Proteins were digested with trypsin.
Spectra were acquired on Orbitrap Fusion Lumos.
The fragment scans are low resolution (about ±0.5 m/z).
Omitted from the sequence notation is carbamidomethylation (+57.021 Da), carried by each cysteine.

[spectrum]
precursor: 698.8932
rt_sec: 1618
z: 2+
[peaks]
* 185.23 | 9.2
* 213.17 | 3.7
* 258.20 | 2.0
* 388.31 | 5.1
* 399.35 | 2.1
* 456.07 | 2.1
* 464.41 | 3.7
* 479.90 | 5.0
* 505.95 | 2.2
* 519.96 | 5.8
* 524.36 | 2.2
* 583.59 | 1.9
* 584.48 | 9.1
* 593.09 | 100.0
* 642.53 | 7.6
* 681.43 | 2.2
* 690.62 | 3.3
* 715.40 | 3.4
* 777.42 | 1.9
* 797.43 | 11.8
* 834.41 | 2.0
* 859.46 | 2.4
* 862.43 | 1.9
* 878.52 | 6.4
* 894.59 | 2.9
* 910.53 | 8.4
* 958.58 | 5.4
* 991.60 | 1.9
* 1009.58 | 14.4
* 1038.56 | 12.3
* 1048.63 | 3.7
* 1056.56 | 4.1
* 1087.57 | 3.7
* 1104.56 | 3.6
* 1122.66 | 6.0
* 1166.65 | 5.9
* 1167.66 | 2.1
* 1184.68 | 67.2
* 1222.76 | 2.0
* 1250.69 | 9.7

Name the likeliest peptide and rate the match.
1. LVPEVRAEDLQK (99%)

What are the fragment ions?
a2 (185.23) | b2 (213.17) | y2-NH3 (258.20) | y3 (388.31) | y8^2 (479.90) | y10^2 (593.09) | y11^2 (642.53) | y7 (859.46) | b8 (894.59) | y8 (958.58) | b9-H2O (991.60) | b9 (1009.58) | y9 (1087.57) | b10-H2O (1104.56) | b10 (1122.66) | y10-H2O (1166.65) | y10 (1184.68) | a11 (1222.76) | b11 (1250.69)